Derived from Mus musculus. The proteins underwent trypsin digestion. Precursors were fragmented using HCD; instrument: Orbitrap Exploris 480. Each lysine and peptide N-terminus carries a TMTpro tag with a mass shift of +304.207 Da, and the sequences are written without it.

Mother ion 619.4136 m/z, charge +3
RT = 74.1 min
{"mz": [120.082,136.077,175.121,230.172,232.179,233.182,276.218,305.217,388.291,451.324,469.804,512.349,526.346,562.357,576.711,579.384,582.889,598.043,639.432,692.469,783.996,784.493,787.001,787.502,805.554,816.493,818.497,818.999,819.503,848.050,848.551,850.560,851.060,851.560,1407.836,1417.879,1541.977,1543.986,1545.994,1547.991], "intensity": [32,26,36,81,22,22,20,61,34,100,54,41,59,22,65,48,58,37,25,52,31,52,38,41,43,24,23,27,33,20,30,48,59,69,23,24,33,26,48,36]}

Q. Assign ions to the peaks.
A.
451.324: y1
579.384: y2
692.469: y3
805.554: y4
851.560: b2
469.804: b3++
526.346: b4++
582.889: b5++
639.432: b6++
562.357: y2-NH3
305.217: tag ion

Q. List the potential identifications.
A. KNSILLQK (0.99)

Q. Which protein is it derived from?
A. Potassium/sodium hyperpolarization-activated cyclic nucleotide-gated channel 1 (Hcn1, O88704), residues 586 to 593.

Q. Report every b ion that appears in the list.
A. b2, b3, b4, b5 and b6.

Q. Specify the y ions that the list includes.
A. y1, y2, y3 and y4.

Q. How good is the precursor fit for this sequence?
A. Computed m/z 619.4098, giving +6.1 ppm error.